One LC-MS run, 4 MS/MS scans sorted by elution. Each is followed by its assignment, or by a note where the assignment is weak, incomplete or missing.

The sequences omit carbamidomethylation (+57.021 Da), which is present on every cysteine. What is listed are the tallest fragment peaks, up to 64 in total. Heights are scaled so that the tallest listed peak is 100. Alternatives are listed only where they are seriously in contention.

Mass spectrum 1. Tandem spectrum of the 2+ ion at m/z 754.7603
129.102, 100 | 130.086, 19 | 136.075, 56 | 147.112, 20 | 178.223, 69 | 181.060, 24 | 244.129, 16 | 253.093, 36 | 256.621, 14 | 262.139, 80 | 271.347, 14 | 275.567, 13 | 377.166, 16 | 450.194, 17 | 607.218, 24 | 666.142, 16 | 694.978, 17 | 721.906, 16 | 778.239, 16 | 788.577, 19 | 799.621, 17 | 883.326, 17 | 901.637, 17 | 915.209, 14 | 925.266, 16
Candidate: unidentified

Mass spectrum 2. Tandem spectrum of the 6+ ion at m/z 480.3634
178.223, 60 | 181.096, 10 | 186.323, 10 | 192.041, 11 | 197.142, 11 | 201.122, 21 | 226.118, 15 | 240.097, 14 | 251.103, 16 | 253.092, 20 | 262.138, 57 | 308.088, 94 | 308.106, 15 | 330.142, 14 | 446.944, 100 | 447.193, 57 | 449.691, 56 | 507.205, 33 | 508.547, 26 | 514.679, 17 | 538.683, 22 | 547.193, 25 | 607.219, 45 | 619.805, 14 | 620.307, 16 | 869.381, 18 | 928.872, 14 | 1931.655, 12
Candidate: none found

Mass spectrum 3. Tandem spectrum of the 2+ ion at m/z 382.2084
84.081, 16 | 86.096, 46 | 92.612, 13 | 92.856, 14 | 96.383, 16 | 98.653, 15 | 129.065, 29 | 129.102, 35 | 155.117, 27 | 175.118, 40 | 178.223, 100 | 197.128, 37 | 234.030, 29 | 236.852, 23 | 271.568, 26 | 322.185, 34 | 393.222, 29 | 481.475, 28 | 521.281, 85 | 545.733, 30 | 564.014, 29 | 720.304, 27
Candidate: no reliable match

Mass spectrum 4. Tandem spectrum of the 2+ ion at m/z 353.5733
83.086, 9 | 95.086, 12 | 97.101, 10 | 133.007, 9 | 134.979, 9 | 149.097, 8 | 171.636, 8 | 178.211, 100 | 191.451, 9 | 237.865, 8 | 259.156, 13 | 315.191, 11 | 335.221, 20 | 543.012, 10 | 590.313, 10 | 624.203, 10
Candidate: none found

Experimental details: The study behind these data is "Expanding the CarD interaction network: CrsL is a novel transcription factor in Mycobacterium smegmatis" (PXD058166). The sample is from Mycolicibacterium smegmatis. Sample conditions: material: cells; genotype: ApeB-FLAG; treatment: anhydrotetracycline induction; dose: 10 ng/mL anhydrotetracycline; time: exponential phase (6 h); medium: Middlebrook 7H9 with 0.2% glycerol and 0.05% Tween 80; extract: anti-FLAG immunoprecipitation eluate. Enzyme used for proteolysis: trypsin. Fragmentation by HCD; spectra measured on Orbitrap Fusion Lumos.